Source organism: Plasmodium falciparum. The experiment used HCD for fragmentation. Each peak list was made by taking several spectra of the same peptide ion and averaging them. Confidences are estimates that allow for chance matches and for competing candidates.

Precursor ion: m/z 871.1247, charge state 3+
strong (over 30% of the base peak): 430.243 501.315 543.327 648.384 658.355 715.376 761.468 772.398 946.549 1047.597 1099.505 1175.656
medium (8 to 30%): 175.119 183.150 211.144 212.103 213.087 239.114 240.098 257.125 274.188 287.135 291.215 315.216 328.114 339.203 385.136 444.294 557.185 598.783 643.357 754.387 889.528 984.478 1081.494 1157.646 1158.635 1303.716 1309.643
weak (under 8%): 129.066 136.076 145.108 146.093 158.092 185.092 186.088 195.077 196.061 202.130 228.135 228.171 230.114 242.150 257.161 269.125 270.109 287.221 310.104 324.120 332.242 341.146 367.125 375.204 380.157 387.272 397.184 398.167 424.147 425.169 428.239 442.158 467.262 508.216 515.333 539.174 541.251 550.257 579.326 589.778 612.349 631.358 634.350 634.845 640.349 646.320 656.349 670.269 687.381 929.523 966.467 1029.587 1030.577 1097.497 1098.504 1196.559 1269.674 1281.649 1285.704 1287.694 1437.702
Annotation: 175.12: y1 | 274.19: y2 | 387.27: y3 | 444.29: y4 | 501.32: y5 | 648.38: y6 | 761.47: y7 | 889.53: y8 | 946.55: y9 | 1047.60: y10 | 1175.66: y11 | 1303.72: y12 | 202.13: b1 | 315.22: b2 | 430.24: b3 | 543.33: b4 | 158.09: y1-NH3 | 257.16: y2-NH3 | 631.36: y6-NH3 | 929.52: y9-NH3 | 1029.59: y10-H2O | 1030.58: y10-NH3 | 1157.65: y11-H2O | 1158.64: y11-NH3 | 579.33: y11-H2O 2+ | 1285.70: y12-H2O | 643.36: y12-H2O 2+ | 640.35: b5-NH3 | 754.39: b7-NH3 | 966.47: b9-NH3 | 1081.49: b10-NH3 | 287.22: a2 | 515.33: a4 | 183.15: PL-CO internal | 185.09: PD-CO internal | 186.09: GQ internal | 211.14: PL internal | 212.10: GGP internal | 213.09: PD internal | 228.14: LN internal | 230.11: QT internal | 242.15: LQ internal | 257.13: QQ internal | 269.13: QTG-H2O internal | 270.11: GPD internal | 287.14: QTG internal | 328.11: PDD internal | 339.20: PLQ internal | 375.20: LFGG internal | 385.14: GPDD internal | 425.17: PDDP internal | 467.26: PLQQ internal | 145.11: tag ion
Peptide: (itraq4)-GLDLNGGPDDPLQQTGQLFGGLVR (prob. 99%)
Explained intensity: 65%